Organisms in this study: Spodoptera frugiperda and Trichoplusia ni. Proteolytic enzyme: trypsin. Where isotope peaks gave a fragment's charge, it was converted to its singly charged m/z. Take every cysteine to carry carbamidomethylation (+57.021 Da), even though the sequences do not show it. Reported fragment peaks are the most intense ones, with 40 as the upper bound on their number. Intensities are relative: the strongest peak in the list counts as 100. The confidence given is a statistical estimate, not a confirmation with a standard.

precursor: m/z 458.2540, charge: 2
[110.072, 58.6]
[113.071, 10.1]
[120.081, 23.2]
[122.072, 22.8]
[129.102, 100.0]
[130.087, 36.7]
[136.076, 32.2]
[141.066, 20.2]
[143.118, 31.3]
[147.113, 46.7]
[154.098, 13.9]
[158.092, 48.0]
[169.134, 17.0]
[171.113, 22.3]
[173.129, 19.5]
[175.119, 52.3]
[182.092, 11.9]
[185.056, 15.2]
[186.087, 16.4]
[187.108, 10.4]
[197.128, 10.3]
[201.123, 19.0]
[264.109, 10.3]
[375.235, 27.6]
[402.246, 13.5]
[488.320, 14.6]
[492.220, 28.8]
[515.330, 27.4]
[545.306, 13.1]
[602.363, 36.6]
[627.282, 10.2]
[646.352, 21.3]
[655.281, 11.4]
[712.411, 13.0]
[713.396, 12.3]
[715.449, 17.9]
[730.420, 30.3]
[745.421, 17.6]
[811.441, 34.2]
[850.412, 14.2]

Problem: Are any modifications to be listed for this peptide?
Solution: Negative.

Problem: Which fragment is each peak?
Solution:
ion	m/z
y1+	175.119
y3+	375.235
y4+	488.320
y5+	602.363
y6+	730.420
b2+	186.087
y6-H2O+	712.411
y6-NH3+	713.396
a2+	158.092

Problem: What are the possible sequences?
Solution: NAQNISLR (prob. 0.99)

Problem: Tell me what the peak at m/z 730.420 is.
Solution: The ion y6+ accounts for m/z 730.420: the last 6 residues (QNISLR), charge 1+.

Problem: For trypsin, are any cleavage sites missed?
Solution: The peptide contains none.